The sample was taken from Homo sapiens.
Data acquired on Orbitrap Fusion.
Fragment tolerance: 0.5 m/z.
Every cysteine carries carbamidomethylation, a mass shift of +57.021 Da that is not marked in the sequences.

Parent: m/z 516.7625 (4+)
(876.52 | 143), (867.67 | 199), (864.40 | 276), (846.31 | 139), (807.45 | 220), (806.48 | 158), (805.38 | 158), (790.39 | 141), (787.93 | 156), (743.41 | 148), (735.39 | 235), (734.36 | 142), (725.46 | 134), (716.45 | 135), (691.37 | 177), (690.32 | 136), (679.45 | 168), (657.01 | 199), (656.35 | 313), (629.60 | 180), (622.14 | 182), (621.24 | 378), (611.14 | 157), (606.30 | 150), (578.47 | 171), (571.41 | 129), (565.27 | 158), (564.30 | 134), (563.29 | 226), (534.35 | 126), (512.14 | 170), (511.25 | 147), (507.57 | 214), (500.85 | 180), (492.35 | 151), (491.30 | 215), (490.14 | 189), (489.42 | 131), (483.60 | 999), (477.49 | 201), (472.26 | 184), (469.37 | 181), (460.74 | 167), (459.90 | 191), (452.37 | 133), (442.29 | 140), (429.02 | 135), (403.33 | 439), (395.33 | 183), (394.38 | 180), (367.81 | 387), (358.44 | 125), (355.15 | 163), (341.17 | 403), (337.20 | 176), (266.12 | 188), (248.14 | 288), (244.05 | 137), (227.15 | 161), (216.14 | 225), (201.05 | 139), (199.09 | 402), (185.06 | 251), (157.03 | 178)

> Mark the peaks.
y16+++ or b11-H2O++ at 656.35, y7 at 864.40, b2 at 185.06, y6 at 735.39, y4 at 491.30, y2-H2O at 266.12, y8++ at 500.85, a2 or b3++ at 157.03, y3-H2O at 337.20, y11++ at 679.45, y3 at 355.15, y9++ at 565.27, b7 at 806.48, y5 at 606.30, y14++ at 876.52, b4 at 442.29, b6-NH3 at 690.32

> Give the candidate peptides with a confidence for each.
  PSQEEK[Label:13C(6)15N(2)]VEEK[Label:13C(6)15N(2)]EEDK[Label:13C(6)15N(2)]AEK[Label:13C(6)15N(2)] | confident, 99%

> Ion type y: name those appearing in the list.
y3, y4, y5, y6, y7, y8, y9, y11 and y14.

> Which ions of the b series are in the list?
b2, b4 and b7.